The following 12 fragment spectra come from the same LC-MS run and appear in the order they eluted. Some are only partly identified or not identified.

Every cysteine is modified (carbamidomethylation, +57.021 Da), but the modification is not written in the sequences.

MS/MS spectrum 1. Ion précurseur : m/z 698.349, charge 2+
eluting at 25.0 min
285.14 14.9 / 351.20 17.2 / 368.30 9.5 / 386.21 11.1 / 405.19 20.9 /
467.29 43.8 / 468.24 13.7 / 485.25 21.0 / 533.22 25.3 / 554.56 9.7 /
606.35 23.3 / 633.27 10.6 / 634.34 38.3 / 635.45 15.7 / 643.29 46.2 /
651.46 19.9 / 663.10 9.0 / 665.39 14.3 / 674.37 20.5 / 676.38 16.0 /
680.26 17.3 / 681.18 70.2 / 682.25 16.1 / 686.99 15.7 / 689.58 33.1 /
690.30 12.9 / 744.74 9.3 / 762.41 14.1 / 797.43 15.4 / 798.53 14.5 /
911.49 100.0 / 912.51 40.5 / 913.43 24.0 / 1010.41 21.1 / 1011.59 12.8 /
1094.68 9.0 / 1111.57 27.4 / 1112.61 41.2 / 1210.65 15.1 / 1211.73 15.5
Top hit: GQVTVNYTQETR
Posterior probability: 0.99
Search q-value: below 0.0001 | Order not shown by the fragments: G1-Q2, E10-R12
Identified fragments:
285.14 14.9 (b3) / 351.20 17.2 (unknown) / 368.30 9.5 (b4-H2O) / 386.21 11.1 (b4) / 405.19 20.9 (y3) /
467.29 43.8 (b5-H2O) / 468.24 13.7 (unknown) / 485.25 21.0 (b5) / 533.22 25.3 (y4) / 554.56 9.7 (unknown) /
606.35 23.3 (unknown) / 633.27 10.6 (unknown) / 634.34 38.3 (y5) / 635.45 15.7 (y5 iso1) / 643.29 46.2 (unknown) /
651.46 19.9 (unknown) / 663.10 9.0 (unknown) / 665.39 14.3 (unknown) / 674.37 20.5 (unknown) / 676.38 16.0 (unknown) /
680.26 17.3 (unknown) / 681.18 70.2 (unknown) / 682.25 16.1 (unknown) / 686.99 15.7 (unknown) / 689.58 33.1 (precursor-H2O²⁺) /
690.30 12.9 (unknown) / 744.74 9.3 (unknown) / 762.41 14.1 (b7) / 797.43 15.4 (y6) / 798.53 14.5 (unknown) /
911.49 100.0 (y7) / 912.51 40.5 (y7 iso1) / 913.43 24.0 (unknown) / 1010.41 21.1 (y8) / 1011.59 12.8 (y8 iso1) /
1094.68 9.0 (unknown) / 1111.57 27.4 (y9) / 1112.61 41.2 (unknown) / 1210.65 15.1 (y10) / 1211.73 15.5 (unknown)

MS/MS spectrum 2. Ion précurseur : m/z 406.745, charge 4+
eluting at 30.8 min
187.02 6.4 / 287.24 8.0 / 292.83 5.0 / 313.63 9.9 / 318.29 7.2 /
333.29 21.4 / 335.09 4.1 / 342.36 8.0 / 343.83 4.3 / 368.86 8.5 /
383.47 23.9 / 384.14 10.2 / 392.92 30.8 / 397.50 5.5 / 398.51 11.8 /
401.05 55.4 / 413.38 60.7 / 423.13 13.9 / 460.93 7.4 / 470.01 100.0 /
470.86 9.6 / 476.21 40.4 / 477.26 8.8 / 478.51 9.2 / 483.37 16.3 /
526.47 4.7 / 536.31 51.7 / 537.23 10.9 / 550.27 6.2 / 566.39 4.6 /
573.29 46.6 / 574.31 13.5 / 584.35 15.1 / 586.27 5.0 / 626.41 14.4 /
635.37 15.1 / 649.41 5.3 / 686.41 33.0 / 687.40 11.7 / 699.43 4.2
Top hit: RGFDPLLGARPLRR
Posterior probability: 0.90
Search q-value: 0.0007 | Order not shown by the fragments: R1-D4, G8-R14
Identified fragments:
187.02 6.4 (unknown) / 287.24 8.0 (b5²⁺) / 292.83 5.0 (unknown) / 313.63 9.9 (y8³⁺) / 318.29 7.2 (unknown) /
333.29 21.4 (a3) / 335.09 4.1 (unknown) / 342.36 8.0 (unknown) / 343.83 4.3 (b6²⁺) / 368.86 8.5 (unknown) /
383.47 23.9 (unknown) / 384.14 10.2 (unknown) / 392.92 30.8 (unknown) / 397.50 5.5 (unknown) / 398.51 11.8 (unknown) /
401.05 55.4 (unknown) / 413.38 60.7 (y7²⁺) / 423.13 13.9 (unknown) / 460.93 7.4 (unknown) / 470.01 100.0 (y8²⁺) /
470.86 9.6 (unknown) / 476.21 40.4 (b4) / 477.26 8.8 (b4 iso1) / 478.51 9.2 (unknown) / 483.37 16.3 (unknown) /
526.47 4.7 (y9²⁺) / 536.31 51.7 (unknown) / 537.23 10.9 (unknown) / 550.27 6.2 (unknown) / 566.39 4.6 (unknown) /
573.29 46.6 (b5) / 574.31 13.5 (b5 iso1) / 584.35 15.1 (unknown) / 586.27 5.0 (unknown) / 626.41 14.4 (unknown) /
635.37 15.1 (unknown) / 649.41 5.3 (unknown) / 686.41 33.0 (b6) / 687.40 11.7 (b6 iso1) / 699.43 4.2 (unknown)

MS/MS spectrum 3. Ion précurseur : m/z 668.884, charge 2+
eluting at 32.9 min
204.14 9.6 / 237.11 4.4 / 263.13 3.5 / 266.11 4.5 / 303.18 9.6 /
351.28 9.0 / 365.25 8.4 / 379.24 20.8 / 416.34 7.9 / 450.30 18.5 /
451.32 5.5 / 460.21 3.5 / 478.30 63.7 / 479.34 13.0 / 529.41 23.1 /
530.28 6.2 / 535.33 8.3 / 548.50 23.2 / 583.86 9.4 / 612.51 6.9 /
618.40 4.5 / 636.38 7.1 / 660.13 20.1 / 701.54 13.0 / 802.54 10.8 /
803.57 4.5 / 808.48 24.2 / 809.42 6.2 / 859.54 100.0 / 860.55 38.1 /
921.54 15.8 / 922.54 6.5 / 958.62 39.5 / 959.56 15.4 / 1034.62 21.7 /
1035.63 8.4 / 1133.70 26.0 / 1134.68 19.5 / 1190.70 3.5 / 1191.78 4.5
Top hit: IGAHVGTGDILVGK
Posterior probability: 0.99
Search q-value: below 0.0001 | Source protein: DNA-directed RNA polymerase subunit beta (rpoB, U1GE03) | Taxon: Cutibacterium granulosum | Order not shown by the fragments: G8-D9
Identified fragments:
204.14 9.6 (y2) / 237.11 4.4 (unknown) / 263.13 3.5 (unknown) / 266.11 4.5 (unknown) / 303.18 9.6 (y3) /
351.28 9.0 (a4 or y7²⁺) / 365.25 8.4 (unknown) / 379.24 20.8 (b4) / 416.34 7.9 (y4) / 450.30 18.5 (a5) /
451.32 5.5 (unknown) / 460.21 3.5 (b5-H2O) / 478.30 63.7 (b5) / 479.34 13.0 (b5 iso1) / 529.41 23.1 (y5) /
530.28 6.2 (y5 iso1) / 535.33 8.3 (b6) / 548.50 23.2 (y11²⁺) / 583.86 9.4 (y12²⁺) / 612.51 6.9 (y13²⁺) /
618.40 4.5 (b7-H2O) / 636.38 7.1 (b7) / 660.13 20.1 (precursor-H2O²⁺) / 701.54 13.0 (y7) / 802.54 10.8 (y8) /
803.57 4.5 (y8 iso1) / 808.48 24.2 (b9) / 809.42 6.2 (b9 iso1) / 859.54 100.0 (y9) / 860.55 38.1 (y9 iso1) /
921.54 15.8 (b10) / 922.54 6.5 (b10 iso1) / 958.62 39.5 (y10) / 959.56 15.4 (y10 iso1) / 1034.62 21.7 (b11) /
1035.63 8.4 (b11 iso1) / 1133.70 26.0 (b12) / 1134.68 19.5 (b12 iso1) / 1190.70 3.5 (b13) / 1191.78 4.5 (unknown)

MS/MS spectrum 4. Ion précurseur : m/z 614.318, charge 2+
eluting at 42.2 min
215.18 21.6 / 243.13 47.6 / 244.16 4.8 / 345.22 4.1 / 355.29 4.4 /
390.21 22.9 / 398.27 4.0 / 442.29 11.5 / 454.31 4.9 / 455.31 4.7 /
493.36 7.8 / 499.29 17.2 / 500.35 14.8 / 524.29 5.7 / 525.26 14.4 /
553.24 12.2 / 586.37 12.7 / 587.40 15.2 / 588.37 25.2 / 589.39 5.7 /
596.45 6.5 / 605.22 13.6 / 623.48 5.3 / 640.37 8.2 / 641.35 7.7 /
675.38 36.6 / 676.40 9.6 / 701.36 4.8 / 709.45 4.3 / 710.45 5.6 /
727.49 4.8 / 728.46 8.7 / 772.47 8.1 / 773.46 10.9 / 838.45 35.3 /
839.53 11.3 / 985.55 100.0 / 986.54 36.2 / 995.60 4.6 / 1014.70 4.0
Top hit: LEFYSPASSVK
Posterior probability: 0.90
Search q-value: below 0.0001 | Source protein: Cysteine synthase (H641_03205, U1FCR7) | Taxon: Cutibacterium granulosum | Order not shown by the fragments: L1-E2, P6-K11
Identified fragments:
215.18 21.6 (a2) / 243.13 47.6 (b2) / 244.16 4.8 (unknown) / 345.22 4.1 (unknown) / 355.29 4.4 (unknown) /
390.21 22.9 (b3) / 398.27 4.0 (unknown) / 442.29 11.5 (unknown) / 454.31 4.9 (unknown) / 455.31 4.7 (unknown) /
493.36 7.8 (y9²⁺) / 499.29 17.2 (unknown) / 500.35 14.8 (unknown) / 524.29 5.7 (unknown) / 525.26 14.4 (a4) /
553.24 12.2 (b4) / 586.37 12.7 (unknown) / 587.40 15.2 (unknown) / 588.37 25.2 (y6) / 589.39 5.7 (y6 iso1) /
596.45 6.5 (unknown) / 605.22 13.6 (precursor-H2O²⁺) / 623.48 5.3 (unknown) / 640.37 8.2 (b5) / 641.35 7.7 (unknown) /
675.38 36.6 (y7) / 676.40 9.6 (y7 iso1) / 701.36 4.8 (unknown) / 709.45 4.3 (a6) / 710.45 5.6 (unknown) /
727.49 4.8 (unknown) / 728.46 8.7 (unknown) / 772.47 8.1 (unknown) / 773.46 10.9 (unknown) / 838.45 35.3 (y8) /
839.53 11.3 (y8 iso1) / 985.55 100.0 (y9) / 986.54 36.2 (y9 iso1) / 995.60 4.6 (unknown) / 1014.70 4.0 (unknown)

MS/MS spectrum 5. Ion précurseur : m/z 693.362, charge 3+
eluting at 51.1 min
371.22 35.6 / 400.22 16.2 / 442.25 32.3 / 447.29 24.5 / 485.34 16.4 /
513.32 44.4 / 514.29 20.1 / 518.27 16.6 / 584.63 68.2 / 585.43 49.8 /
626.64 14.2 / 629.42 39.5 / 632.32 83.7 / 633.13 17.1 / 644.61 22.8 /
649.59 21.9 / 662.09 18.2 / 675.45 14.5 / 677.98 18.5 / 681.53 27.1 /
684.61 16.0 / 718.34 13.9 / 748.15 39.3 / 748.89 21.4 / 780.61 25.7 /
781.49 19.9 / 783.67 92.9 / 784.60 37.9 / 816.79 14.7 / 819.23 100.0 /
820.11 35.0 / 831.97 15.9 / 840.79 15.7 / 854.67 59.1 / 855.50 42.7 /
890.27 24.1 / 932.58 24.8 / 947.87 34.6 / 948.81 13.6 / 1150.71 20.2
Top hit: LAWAAANPDPTDPDRNLLK
Posterior probability: 0.90
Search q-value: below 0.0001 | Source protein: methylmalonyl-CoA mutase (H641_07687, U1GFN7) | Taxon: Cutibacterium granulosum | Order not shown by the fragments: L1-A2, N7-D9, P10-D12, P13-D14, R15-K19
Identified fragments:
371.22 35.6 (b3) / 400.22 16.2 (unknown) / 442.25 32.3 (b4) / 447.29 24.5 (unknown) / 485.34 16.4 (a5) /
513.32 44.4 (b5) / 514.29 20.1 (b5 iso1) / 518.27 16.6 (unknown) / 584.63 68.2 (y10²⁺) / 585.43 49.8 (unknown) /
626.64 14.2 (unknown) / 629.42 39.5 (unknown) / 632.32 83.7 (y17³⁺) / 633.13 17.1 (unknown) / 644.61 22.8 (unknown) /
649.59 21.9 (unknown) / 662.09 18.2 (unknown) / 675.45 14.5 (unknown) / 677.98 18.5 (unknown) / 681.53 27.1 (unknown) /
684.61 16.0 (unknown) / 718.34 13.9 (b14²⁺) / 748.15 39.3 (y13²⁺) / 748.89 21.4 (unknown) / 780.61 25.7 (unknown) /
781.49 19.9 (unknown) / 783.67 92.9 (y14²⁺) / 784.60 37.9 (unknown) / 816.79 14.7 (unknown) / 819.23 100.0 (y15²⁺) /
820.11 35.0 (unknown) / 831.97 15.9 (unknown) / 840.79 15.7 (unknown) / 854.67 59.1 (y16²⁺) / 855.50 42.7 (y7) /
890.27 24.1 (unknown) / 932.58 24.8 (unknown) / 947.87 34.6 (y17²⁺) / 948.81 13.6 (unknown) / 1150.71 20.2 (unknown)

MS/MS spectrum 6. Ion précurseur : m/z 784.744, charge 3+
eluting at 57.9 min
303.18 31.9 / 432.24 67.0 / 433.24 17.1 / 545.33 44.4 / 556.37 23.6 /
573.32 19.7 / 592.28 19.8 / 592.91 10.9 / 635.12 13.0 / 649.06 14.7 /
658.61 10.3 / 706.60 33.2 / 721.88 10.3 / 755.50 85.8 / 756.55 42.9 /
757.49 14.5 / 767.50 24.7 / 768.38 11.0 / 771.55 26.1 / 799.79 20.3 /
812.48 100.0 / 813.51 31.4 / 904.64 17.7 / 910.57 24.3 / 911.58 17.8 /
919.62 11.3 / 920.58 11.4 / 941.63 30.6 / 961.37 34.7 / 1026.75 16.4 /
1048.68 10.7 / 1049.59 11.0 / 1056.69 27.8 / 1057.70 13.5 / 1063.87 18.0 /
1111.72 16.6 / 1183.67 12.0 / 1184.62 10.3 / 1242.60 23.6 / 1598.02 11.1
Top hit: LIGATAHFVTGDLDEGPIIEQR
Posterior probability: 0.99
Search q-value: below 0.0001 | Source protein: Formyltetrahydrofolate deformylase (purU, U1F8P5) | Taxon: Cutibacterium granulosum | Order not shown by the fragments: G3-F8, T10-D12, Q21-R22
Identified fragments:
303.18 31.9 (y2) / 432.24 67.0 (y3) / 433.24 17.1 (y3 iso1) / 545.33 44.4 (y4) / 556.37 23.6 (unknown) /
573.32 19.7 (unknown) / 592.28 19.8 (b12²⁺) / 592.91 10.9 (unknown) / 635.12 13.0 (unknown) / 649.06 14.7 (b13²⁺) /
658.61 10.3 (y5) / 706.60 33.2 (b14²⁺) / 721.88 10.3 (y13²⁺) / 755.50 85.8 (y6) / 756.55 42.9 (y6 iso1) /
757.49 14.5 (unknown) / 767.50 24.7 (unknown) / 768.38 11.0 (unknown) / 771.55 26.1 (y14²⁺) / 799.79 20.3 (b16²⁺) /
812.48 100.0 (y7) / 813.51 31.4 (y7 iso1) / 904.64 17.7 (b18²⁺ or y16-H2O²⁺) / 910.57 24.3 (b9) / 911.58 17.8 (b9 iso1) /
919.62 11.3 (unknown) / 920.58 11.4 (unknown) / 941.63 30.6 (y8) / 961.37 34.7 (b19²⁺) / 1026.75 16.4 (unknown) /
1048.68 10.7 (unknown) / 1049.59 11.0 (unknown) / 1056.69 27.8 (y9) / 1057.70 13.5 (y9 iso1) / 1063.87 18.0 (y20²⁺) /
1111.72 16.6 (unknown) / 1183.67 12.0 (b12) / 1184.62 10.3 (b12 iso1) / 1242.60 23.6 (unknown) / 1598.02 11.1 (unknown)

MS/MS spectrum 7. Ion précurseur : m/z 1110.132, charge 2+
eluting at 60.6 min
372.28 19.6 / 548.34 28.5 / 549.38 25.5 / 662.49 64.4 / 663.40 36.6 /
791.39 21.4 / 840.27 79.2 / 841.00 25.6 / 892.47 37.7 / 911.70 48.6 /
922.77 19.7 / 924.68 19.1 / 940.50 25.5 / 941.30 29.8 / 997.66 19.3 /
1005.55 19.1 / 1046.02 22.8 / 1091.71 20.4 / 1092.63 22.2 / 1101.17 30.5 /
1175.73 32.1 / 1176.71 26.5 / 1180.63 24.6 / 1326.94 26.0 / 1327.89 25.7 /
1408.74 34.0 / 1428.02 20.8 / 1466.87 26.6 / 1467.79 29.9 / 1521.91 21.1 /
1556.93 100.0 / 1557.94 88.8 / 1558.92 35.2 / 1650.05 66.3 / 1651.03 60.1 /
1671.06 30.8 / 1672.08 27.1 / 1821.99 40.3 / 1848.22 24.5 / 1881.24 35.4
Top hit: KPLPLLPQGVGLITGADSDAQK as its M+1 isotope
Posterior probability: 0.90
Order not shown by the fragments: P2-L3, P4-L6, P7-V10, G11-L12, G15-A16, S18-K22
Identified fragments:
372.28 19.6 (unknown) / 548.34 28.5 (y5) / 549.38 25.5 (unknown) / 662.49 64.4 (b6) / 663.40 36.6 (y6) /
791.39 21.4 (y8) / 840.27 79.2 (unknown) / 841.00 25.6 (unknown) / 892.47 37.7 (y9) / 911.70 48.6 (unknown) /
922.77 19.7 (unknown) / 924.68 19.1 (unknown) / 940.50 25.5 (y19²⁺) / 941.30 29.8 (unknown) / 997.66 19.3 (unknown) /
1005.55 19.1 (y10) / 1046.02 22.8 (y21²⁺) / 1091.71 20.4 (unknown) / 1092.63 22.2 (unknown) / 1101.17 30.5 (unknown) /
1175.73 32.1 (y12) / 1176.71 26.5 (y12 iso1) / 1180.63 24.6 (unknown) / 1326.94 26.0 (b13) / 1327.89 25.7 (b13 iso1) /
1408.74 34.0 (unknown) / 1428.02 20.8 (b14) / 1466.87 26.6 (b15-H2O) / 1467.79 29.9 (unknown) / 1521.91 21.1 (unknown) /
1556.93 100.0 (y16) / 1557.94 88.8 (y16 iso1) / 1558.92 35.2 (unknown) / 1650.05 66.3 (unknown) / 1651.03 60.1 (unknown) /
1671.06 30.8 (b17) / 1672.08 27.1 (b17 iso1) / 1821.99 40.3 (unknown) / 1848.22 24.5 (unknown) / 1881.24 35.4 (unknown)

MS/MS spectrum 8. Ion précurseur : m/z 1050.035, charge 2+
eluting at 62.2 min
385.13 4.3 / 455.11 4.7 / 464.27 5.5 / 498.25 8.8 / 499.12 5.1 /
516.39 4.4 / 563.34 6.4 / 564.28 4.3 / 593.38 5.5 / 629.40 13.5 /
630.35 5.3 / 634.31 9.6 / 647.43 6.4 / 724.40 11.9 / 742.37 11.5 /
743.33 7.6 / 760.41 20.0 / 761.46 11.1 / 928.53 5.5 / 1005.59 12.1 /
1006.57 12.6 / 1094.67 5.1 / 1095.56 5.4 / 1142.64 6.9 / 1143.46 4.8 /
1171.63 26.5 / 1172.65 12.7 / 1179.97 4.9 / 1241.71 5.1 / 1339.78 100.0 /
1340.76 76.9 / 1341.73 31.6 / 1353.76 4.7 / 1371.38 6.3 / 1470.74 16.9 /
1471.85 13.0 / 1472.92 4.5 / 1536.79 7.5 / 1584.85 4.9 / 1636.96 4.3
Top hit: LSTDVLMPAPAQGALAVECR
Posterior probability: 0.90
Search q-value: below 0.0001 | Source protein: Porphobilinogen deaminase (hemC, U1FB91) | Taxon: Cutibacterium granulosum | Order not shown by the fragments: L1-V5, P8-A9, P10-L15, E18-R20
Identified fragments:
385.13 4.3 (unknown) / 455.11 4.7 (unknown) / 464.27 5.5 (y3) / 498.25 8.8 (b5-H2O) / 499.12 5.1 (unknown) /
516.39 4.4 (b5) / 563.34 6.4 (y4) / 564.28 4.3 (unknown) / 593.38 5.5 (unknown) / 629.40 13.5 (b6) /
630.35 5.3 (b6 iso1) / 634.31 9.6 (y5) / 647.43 6.4 (unknown) / 724.40 11.9 (unknown) / 742.37 11.5 (b7-H2O) /
743.33 7.6 (unknown) / 760.41 20.0 (b7) / 761.46 11.1 (b7 iso1) / 928.53 5.5 (b9) / 1005.59 12.1 (unknown) /
1006.57 12.6 (unknown) / 1094.67 5.1 (unknown) / 1095.56 5.4 (unknown) / 1142.64 6.9 (unknown) / 1143.46 4.8 (unknown) /
1171.63 26.5 (y11) / 1172.65 12.7 (y11 iso1) / 1179.97 4.9 (unknown) / 1241.71 5.1 (unknown) / 1339.78 100.0 (y13) /
1340.76 76.9 (y13 iso1) / 1341.73 31.6 (unknown) / 1353.76 4.7 (unknown) / 1371.38 6.3 (unknown) / 1470.74 16.9 (y14) /
1471.85 13.0 (y14 iso1) / 1472.92 4.5 (unknown) / 1536.79 7.5 (b16) / 1584.85 4.9 (unknown) / 1636.96 4.3 (unknown)

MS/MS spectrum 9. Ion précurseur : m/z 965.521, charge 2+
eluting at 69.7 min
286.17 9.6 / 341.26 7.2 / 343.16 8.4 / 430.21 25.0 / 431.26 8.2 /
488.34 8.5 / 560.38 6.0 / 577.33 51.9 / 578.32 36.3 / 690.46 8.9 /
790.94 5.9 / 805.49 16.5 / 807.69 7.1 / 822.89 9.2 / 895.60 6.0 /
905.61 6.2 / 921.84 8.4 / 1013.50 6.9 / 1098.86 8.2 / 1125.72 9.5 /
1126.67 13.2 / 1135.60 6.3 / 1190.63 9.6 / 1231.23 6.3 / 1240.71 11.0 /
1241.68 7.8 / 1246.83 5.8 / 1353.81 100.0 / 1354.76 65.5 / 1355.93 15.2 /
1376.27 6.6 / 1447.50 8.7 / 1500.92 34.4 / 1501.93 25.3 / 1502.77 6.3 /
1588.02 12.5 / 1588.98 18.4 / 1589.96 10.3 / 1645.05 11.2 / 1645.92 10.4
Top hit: AIVTVAEGDRIDIFSGPVA
Posterior probability: 0.90
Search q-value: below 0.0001 | Source protein: Large ribosomal subunit protein uL23 (rplW, U1ETM8) | Taxon: Cutibacterium granulosum | Order not shown by the fragments: A1-E7, G8-I11, P17-A19
Identified fragments:
286.17 9.6 (y3) / 341.26 7.2 (unknown) / 343.16 8.4 (y4) / 430.21 25.0 (y5) / 431.26 8.2 (y5 iso1) /
488.34 8.5 (unknown) / 560.38 6.0 (y6-NH3) / 577.33 51.9 (y6) / 578.32 36.3 (unknown) / 690.46 8.9 (y7) /
790.94 5.9 (unknown) / 805.49 16.5 (y8) / 807.69 7.1 (unknown) / 822.89 9.2 (unknown) / 895.60 6.0 (unknown) /
905.61 6.2 (unknown) / 921.84 8.4 (unknown) / 1013.50 6.9 (unknown) / 1098.86 8.2 (unknown) / 1125.72 9.5 (b11) /
1126.67 13.2 (unknown) / 1135.60 6.3 (unknown) / 1190.63 9.6 (unknown) / 1231.23 6.3 (unknown) / 1240.71 11.0 (b12) /
1241.68 7.8 (b12 iso1) / 1246.83 5.8 (y12) / 1353.81 100.0 (b13) / 1354.76 65.5 (b13 iso1) / 1355.93 15.2 (unknown) /
1376.27 6.6 (unknown) / 1447.50 8.7 (unknown) / 1500.92 34.4 (b14) / 1501.93 25.3 (b14 iso1) / 1502.77 6.3 (unknown) /
1588.02 12.5 (b15) / 1588.98 18.4 (unknown) / 1589.96 10.3 (unknown) / 1645.05 11.2 (b16) / 1645.92 10.4 (b16 iso1)

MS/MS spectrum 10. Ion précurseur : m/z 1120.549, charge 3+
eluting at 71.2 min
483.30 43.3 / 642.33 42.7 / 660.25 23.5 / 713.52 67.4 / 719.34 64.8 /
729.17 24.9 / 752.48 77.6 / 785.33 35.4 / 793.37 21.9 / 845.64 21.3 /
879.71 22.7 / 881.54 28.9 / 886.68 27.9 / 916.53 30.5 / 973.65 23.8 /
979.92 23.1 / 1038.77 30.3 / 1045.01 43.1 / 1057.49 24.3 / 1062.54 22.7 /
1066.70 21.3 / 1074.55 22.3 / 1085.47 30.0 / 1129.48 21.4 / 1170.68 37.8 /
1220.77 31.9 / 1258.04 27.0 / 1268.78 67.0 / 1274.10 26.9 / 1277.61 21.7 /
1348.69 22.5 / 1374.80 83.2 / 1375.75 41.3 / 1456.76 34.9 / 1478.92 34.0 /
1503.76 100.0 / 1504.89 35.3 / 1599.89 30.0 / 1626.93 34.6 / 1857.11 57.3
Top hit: EVESGTELALDGVSGTVLVEPDEQSVTQLSDR
Posterior probability: 0.60
Identified fragments:
483.30 43.3 (unknown) / 642.33 42.7 (unknown) / 660.25 23.5 (unknown) / 713.52 67.4 (unknown) / 719.34 64.8 (y6) /
729.17 24.9 (unknown) / 752.48 77.6 (y13²⁺) / 785.33 35.4 (unknown) / 793.37 21.9 (unknown) / 845.64 21.3 (b8) /
879.71 22.7 (b18²⁺) / 881.54 28.9 (unknown) / 886.68 27.9 (unknown) / 916.53 30.5 (b9) / 973.65 23.8 (unknown) /
979.92 23.1 (unknown) / 1038.77 30.3 (unknown) / 1045.01 43.1 (unknown) / 1057.49 24.3 (unknown) / 1062.54 22.7 (unknown) /
1066.70 21.3 (unknown) / 1074.55 22.3 (unknown) / 1085.47 30.0 (unknown) / 1129.48 21.4 (unknown) / 1170.68 37.8 (unknown) /
1220.77 31.9 (unknown) / 1258.04 27.0 (y24²⁺) / 1268.78 67.0 (unknown) / 1274.10 26.9 (unknown) / 1277.61 21.7 (y11) /
1348.69 22.5 (unknown) / 1374.80 83.2 (y12) / 1375.75 41.3 (y12 iso1) / 1456.76 34.9 (unknown) / 1478.92 34.0 (unknown) /
1503.76 100.0 (y13) / 1504.89 35.3 (y13 iso1) / 1599.89 30.0 (unknown) / 1626.93 34.6 (unknown) / 1857.11 57.3 (b19)

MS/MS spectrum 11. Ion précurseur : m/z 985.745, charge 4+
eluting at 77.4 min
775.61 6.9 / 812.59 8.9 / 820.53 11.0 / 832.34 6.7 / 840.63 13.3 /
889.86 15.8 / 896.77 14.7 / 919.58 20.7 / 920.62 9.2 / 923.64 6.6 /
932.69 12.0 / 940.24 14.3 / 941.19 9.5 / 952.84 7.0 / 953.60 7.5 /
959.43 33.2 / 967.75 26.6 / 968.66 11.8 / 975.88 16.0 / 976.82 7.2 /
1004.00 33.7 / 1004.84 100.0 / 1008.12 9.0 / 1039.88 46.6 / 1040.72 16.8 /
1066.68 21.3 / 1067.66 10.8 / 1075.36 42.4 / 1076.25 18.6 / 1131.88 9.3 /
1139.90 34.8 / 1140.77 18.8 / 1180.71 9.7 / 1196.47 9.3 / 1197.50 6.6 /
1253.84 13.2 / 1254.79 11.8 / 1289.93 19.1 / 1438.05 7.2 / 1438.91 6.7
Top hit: VKETAFSGVFPTVADLEAAGATVFVHDPMFTDEELAK
Posterior probability: 0.90
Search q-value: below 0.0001 | Source protein: Nucleotide sugar dehydrogenase (H641_03702, U1GK67) | Taxon: Cutibacterium granulosum | Order not shown by the fragments: V1-G8, P11-A14, F24-D27, P28-K37
Identified fragments:
775.61 6.9 (b15²⁺) / 812.59 8.9 (unknown) / 820.53 11.0 (b8) / 832.34 6.7 (b16²⁺) / 840.63 13.3 (unknown) /
889.86 15.8 (y15²⁺) / 896.77 14.7 (b17²⁺) / 919.58 20.7 (b9) / 920.62 9.2 (b9 iso1) / 923.64 6.6 (unknown) /
932.69 12.0 (unknown) / 940.24 14.3 (y16²⁺) / 941.19 9.5 (unknown) / 952.84 7.0 (unknown) / 953.60 7.5 (unknown) /
959.43 33.2 (unknown) / 967.75 26.6 (b19²⁺) / 968.66 11.8 (unknown) / 975.88 16.0 (y17²⁺) / 976.82 7.2 (unknown) /
1004.00 33.7 (y18²⁺) / 1004.84 100.0 (unknown) / 1008.12 9.0 (y28³⁺) / 1039.88 46.6 (y19²⁺) / 1040.72 16.8 (unknown) /
1066.68 21.3 (b10) / 1067.66 10.8 (b10 iso1) / 1075.36 42.4 (y20²⁺) / 1076.25 18.6 (unknown) / 1131.88 9.3 (b23²⁺) /
1139.90 34.8 (y21²⁺) / 1140.77 18.8 (unknown) / 1180.71 9.7 (y10) / 1196.47 9.3 (y22²⁺ or b24-H2O²⁺) / 1197.50 6.6 (unknown) /
1253.84 13.2 (y23²⁺) / 1254.79 11.8 (unknown) / 1289.93 19.1 (unknown) / 1438.05 7.2 (y27²⁺) / 1438.91 6.7 (unknown)

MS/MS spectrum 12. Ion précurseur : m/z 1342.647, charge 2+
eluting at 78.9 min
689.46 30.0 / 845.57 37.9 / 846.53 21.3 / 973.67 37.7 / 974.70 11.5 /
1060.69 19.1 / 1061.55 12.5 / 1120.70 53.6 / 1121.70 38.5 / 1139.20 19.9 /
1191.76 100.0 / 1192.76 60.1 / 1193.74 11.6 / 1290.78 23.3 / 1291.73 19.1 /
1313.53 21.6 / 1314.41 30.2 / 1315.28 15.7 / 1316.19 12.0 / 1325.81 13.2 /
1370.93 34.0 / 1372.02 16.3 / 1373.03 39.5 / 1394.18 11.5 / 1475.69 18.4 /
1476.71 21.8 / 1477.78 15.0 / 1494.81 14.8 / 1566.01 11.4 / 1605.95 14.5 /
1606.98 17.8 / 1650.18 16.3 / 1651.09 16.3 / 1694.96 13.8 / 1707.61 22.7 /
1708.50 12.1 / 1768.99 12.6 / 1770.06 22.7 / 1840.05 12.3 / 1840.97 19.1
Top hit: GTISLDEEAYEDAVAFQGVAQLMAR
Posterior probability: 0.90
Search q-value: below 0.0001 | Source protein: NifU-like protein (H641_00277, U1GP35) | Taxon: Cutibacterium granulosum | Order not shown by the fragments: T2-E8, E11-A13, G18-V19, A20-R25
Identified fragments:
689.46 30.0 (y6) / 845.57 37.9 (y8) / 846.53 21.3 (y8 iso1) / 973.67 37.7 (y9) / 974.70 11.5 (y9 iso1) /
1060.69 19.1 (unknown) / 1061.55 12.5 (unknown) / 1120.70 53.6 (y10) / 1121.70 38.5 (y10 iso1) / 1139.20 19.9 (unknown) /
1191.76 100.0 (y11) / 1192.76 60.1 (y11 iso1) / 1193.74 11.6 (unknown) / 1290.78 23.3 (y12) / 1291.73 19.1 (y12 iso1) /
1313.53 21.6 (unknown) / 1314.41 30.2 (y24²⁺) / 1315.28 15.7 (unknown) / 1316.19 12.0 (unknown) / 1325.81 13.2 (unknown) /
1370.93 34.0 (unknown) / 1372.02 16.3 (unknown) / 1373.03 39.5 (unknown) / 1394.18 11.5 (unknown) / 1475.69 18.4 (b14-H2O) /
1476.71 21.8 (y14 or b14-NH3) / 1477.78 15.0 (unknown) / 1494.81 14.8 (unknown) / 1566.01 11.4 (unknown) / 1605.95 14.5 (y15) /
1606.98 17.8 (y15 iso1) / 1650.18 16.3 (unknown) / 1651.09 16.3 (unknown) / 1694.96 13.8 (unknown) / 1707.61 22.7 (unknown) /
1708.50 12.1 (unknown) / 1768.99 12.6 (y16) / 1770.06 22.7 (unknown) / 1840.05 12.3 (y17) / 1840.97 19.1 (unknown)

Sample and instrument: Sample organism: Cutibacterium granulosum DSM 20700. The protein sample was treated with trypsin for digestion. MS2 spectra: CID, acquired on Orbitrap Fusion Lumos. Fragments were measured at unit resolution, so match them within 0.5 m/z.